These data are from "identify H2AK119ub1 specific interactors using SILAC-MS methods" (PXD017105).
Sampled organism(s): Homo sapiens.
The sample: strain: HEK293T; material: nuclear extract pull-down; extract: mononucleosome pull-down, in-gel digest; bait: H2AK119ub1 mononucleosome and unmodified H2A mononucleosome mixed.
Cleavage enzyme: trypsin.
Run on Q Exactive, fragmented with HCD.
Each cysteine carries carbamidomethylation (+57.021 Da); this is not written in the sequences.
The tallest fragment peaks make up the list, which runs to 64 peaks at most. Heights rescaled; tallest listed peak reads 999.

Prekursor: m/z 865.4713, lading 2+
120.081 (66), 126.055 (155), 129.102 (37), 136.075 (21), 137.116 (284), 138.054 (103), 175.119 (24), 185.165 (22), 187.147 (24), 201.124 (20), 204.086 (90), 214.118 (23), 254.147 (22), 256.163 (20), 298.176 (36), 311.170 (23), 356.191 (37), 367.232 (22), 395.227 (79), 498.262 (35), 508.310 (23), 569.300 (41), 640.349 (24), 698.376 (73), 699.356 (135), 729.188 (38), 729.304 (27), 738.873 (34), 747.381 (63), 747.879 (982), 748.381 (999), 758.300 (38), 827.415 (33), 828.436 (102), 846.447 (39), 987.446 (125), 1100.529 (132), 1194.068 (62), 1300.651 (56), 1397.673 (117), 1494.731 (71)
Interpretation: K[Label:13C(6)15N(2)]VPPSLLCEINTNAR[Label:13C(6)15N(4)], probability 99%
Modifications: a heavy SILAC label on K1 and a heavy SILAC label on R15
Molecular formula: C61[13C]12H126N16[15N]6O23S
Theoretical neutral mass: 1728.9312 Da
Precursor mass error: -1.8 ppm
Matched intensity: 64%
Bonds covered: 8 of 14
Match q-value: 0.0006
Protein match: p21-activated protein kinase-interacting protein 1 (PAK1IP1, Q9NWT1)
Position in protein: 281-295
Taxon: Homo sapiens
Measured neutral mass: 1728.928 Da
Annotation: 748.381: y13^2+ iso1, 747.879: y13^2+, 699.356: y12^2+, 1100.529: y9, 987.446: y8, 395.227: int(PPSL), 698.376: y6, 1494.731: y13, 1300.651: y11, 298.176: int(PSL), 738.873: y13-18^2+, 827.415: y7, 508.310: int(PPSLL), 256.163: y2